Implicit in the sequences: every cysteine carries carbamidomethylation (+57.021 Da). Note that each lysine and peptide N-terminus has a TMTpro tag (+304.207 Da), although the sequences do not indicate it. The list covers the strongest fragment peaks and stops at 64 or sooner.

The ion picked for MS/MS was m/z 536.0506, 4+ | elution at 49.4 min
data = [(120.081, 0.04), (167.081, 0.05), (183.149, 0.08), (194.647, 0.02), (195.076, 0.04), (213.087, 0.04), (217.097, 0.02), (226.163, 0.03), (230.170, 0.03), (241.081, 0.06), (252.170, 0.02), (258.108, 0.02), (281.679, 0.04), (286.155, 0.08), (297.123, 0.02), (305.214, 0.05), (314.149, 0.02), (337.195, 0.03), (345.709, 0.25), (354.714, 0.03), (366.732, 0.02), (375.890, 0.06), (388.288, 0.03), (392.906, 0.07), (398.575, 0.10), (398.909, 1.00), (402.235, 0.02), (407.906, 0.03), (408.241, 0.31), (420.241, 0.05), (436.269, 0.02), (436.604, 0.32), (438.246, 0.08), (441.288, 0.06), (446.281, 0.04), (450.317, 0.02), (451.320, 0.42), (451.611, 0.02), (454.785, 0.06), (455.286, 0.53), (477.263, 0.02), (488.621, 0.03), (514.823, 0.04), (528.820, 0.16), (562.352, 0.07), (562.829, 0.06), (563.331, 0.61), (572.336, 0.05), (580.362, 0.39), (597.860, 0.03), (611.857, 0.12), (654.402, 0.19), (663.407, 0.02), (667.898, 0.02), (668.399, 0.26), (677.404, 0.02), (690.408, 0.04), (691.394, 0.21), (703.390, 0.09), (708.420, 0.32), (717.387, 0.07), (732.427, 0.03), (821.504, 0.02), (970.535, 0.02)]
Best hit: DGKFS[Phospho]PIQEK
Confidence in the match: 99%
Lower-ranked matches: none
Modifications: phosphorylation on S5 | Elemental formula: C75[13C]21H157N16[15N]6O29P | Matched intensity: 53% | Bonds covered: 8 of 9 | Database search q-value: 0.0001 | From protein: Mitotic checkpoint serine/threonine-protein kinase BUB1 (BUB1, O43683) | Residues: 651-660 | Measured neutral mass: 2140.173 Da
Peak identities: 120.081: immonium F, 226.163: y1++, 258.108: internal QE, 281.679: y2-H2O++, 305.214: tag ion, 345.709: y3-H2O++, 354.714: y3++, 420.241: b1, 446.281: b3-H2O++, 451.320: y1, 455.286: b3++, 477.263: b2, 528.820: b4++, 562.352: y2-H2O, 563.331: y2-NH3, 580.362: y2, 611.857: b6-H3PO4++, 668.399: b7-H3PO4++, 690.408: y3-H2O, 691.394: y3-NH3, 708.420: y3, 717.387: b7++, 732.427: b8-H3PO4++, 821.504: y4

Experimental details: Source species: Homo sapiens. Recorded for this sample: extract: phosphopeptide enrichment (Fe-NTA). Digestion was done with trypsin. Acquisition details: instrument Orbitrap Fusion Lumos, fragmentation HCD.